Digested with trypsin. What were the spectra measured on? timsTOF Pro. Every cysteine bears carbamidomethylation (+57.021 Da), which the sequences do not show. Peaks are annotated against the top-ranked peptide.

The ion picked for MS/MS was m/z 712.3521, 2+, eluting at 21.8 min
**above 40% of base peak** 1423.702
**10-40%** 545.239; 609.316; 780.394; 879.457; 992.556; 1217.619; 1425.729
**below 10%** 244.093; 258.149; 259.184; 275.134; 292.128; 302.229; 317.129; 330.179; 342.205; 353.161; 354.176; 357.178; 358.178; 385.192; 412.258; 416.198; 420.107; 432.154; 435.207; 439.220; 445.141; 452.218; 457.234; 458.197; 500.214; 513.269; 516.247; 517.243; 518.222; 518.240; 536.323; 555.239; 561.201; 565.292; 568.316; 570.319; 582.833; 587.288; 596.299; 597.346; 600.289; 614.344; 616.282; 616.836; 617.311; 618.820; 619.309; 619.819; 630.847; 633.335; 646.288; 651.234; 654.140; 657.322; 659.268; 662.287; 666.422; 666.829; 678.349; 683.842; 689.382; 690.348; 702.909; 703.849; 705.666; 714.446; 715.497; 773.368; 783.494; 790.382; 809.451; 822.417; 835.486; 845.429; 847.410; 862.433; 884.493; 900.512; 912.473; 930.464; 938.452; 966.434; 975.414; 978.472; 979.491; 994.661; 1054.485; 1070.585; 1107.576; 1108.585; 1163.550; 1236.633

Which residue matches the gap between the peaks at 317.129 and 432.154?
The peaks are 115.025 apart, matching aspartate (D) with residue mass 115.027.

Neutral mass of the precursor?
Subtract 1.00728 from the m/z and multiply the result by 2: 1422.690 Da.

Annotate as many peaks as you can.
{"536.323": "y(4)", "780.394": "y(6)", "879.457": "y(7)", "992.556": "y(8)", "1107.576": "y(9)", "683.842": "y(11) 2+", "317.129": "b(3)", "432.154": "b(4)", "545.239": "b(5)", "1163.550": "b(10)", "633.335": "y(5)-H2O", "862.433": "y(7)-NH3", "1217.619": "y(10)-H2O", "609.316": "y(10)-H2O 2+", "517.243": "a(5)", "1423.702": "p", "342.205": "internal LVE", "357.178": "internal QDL", "457.234": "internal DLVE"}

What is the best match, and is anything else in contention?
GMQDLVEDFKNK (0.99)

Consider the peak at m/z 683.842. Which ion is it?
Peak at m/z 683.842, assigned y(11) 2+: the last 11 residues (MQDLVEDFKNK), charge 2+.

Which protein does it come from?
Keratin, type II cytoskeletal 6A (KRT6A, P02538, Homo sapiens), residues 241 to 252.